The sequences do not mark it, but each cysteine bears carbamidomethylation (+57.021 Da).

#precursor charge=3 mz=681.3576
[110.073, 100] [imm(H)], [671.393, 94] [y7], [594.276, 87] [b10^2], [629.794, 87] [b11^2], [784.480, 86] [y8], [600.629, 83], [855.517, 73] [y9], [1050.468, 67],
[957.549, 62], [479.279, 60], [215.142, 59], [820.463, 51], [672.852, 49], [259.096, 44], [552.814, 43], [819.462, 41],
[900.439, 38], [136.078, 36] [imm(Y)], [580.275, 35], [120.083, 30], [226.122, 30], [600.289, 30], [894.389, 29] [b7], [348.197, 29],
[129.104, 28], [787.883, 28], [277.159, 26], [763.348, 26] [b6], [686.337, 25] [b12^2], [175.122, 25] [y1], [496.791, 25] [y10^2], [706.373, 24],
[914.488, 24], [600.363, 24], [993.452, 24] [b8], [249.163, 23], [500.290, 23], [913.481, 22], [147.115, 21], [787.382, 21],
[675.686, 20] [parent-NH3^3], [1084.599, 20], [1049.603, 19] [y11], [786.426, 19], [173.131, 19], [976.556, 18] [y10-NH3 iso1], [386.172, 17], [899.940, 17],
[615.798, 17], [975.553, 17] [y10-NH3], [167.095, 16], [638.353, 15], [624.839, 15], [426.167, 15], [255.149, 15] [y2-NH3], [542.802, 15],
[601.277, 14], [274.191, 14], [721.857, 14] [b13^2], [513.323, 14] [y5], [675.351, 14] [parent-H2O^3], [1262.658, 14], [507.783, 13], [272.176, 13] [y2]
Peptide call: RYENEAMVGHAIASAGIPR
Posterior probability: 0.99
Mods: none; Elemental formula: C87H140N28O27S; Monoisotopic mass: 2041.0163 Da; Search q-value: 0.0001; From protein: Aldo/keto reductase (ytbE, A0A1D2LK16)

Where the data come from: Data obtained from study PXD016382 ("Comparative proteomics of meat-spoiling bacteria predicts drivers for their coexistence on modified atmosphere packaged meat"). Recorded for this sample: material: bacterial cells; medium: meat simulation medium; time: exponential growth phase. Digestion: trypsin. Mass spectrometer: Q Exactive HF-X. Fragmentation method: HCD.